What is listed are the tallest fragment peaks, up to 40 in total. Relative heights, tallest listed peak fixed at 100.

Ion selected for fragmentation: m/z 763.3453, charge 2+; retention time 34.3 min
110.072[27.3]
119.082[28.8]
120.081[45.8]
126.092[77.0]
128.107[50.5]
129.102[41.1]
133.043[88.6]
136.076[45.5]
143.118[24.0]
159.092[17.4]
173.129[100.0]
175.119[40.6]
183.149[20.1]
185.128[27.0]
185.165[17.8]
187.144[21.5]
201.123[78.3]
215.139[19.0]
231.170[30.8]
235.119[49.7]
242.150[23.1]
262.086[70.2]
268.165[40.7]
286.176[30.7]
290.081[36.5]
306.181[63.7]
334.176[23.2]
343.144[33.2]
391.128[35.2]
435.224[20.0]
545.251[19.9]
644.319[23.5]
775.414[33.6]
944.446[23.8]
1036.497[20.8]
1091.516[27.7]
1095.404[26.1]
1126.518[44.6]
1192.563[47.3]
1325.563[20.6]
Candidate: VTC(+57.02)ETC(+57.02)PHYFVL (70%)
Neutral mass: 1524.676 Da
Assigned peaks: 110.072 -> imm. H | 120.081 -> imm. F | 133.043 -> imm. C(cam) | 136.076 -> imm. Y | 173.129 -> a2 | 201.123 -> b2 | 231.170 -> y2 | 343.144 -> b3-H2O | 391.128 -> int. TC(+57.02)E | 545.251 -> int. PHYF | 644.319 -> int. PHYFV | 775.414 -> y6 | 1036.497 -> y8 | 1325.563 -> y10

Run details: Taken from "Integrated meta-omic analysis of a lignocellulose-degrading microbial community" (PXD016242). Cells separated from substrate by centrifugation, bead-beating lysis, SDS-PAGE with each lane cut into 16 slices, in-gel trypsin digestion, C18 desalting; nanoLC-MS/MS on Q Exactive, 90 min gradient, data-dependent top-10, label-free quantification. Sample conditions: organism: SEM1b microbial consortium (Ruminiclostridium thermocellum, Coprothermobacter proteolyticus, Methanothermobacter thermautotrophicus and others); material: cells from culture; medium: spruce cellulose medium; time: 38 h. Digested with trypsin. These are HCD spectra acquired on Q Exactive.